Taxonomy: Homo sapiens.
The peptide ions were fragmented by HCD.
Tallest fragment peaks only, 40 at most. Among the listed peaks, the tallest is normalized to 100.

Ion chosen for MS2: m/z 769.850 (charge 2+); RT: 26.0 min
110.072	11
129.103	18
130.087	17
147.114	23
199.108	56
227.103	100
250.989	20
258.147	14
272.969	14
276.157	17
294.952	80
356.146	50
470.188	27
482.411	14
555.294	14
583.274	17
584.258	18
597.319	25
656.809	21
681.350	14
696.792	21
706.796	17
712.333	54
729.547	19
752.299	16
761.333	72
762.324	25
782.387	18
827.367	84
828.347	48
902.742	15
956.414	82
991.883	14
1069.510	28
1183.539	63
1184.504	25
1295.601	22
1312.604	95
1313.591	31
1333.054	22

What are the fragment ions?
227.103,b2
1312.604,y10
827.367,y6
956.414,y7
761.333,p-17^2
1183.539,y9
199.108,a2
356.146,b3
1069.510,y8
470.188,b4
597.319,y4
147.114,y1
696.792,b11^2
129.103,y1-18
583.274,b5
130.087,y1-17

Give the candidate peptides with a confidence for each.
PEENLEDDMYRK
ID confidence: fairly high

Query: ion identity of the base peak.
That's b2 at m/z 227.103, in other words the first 2 residues (PE), charge 1+.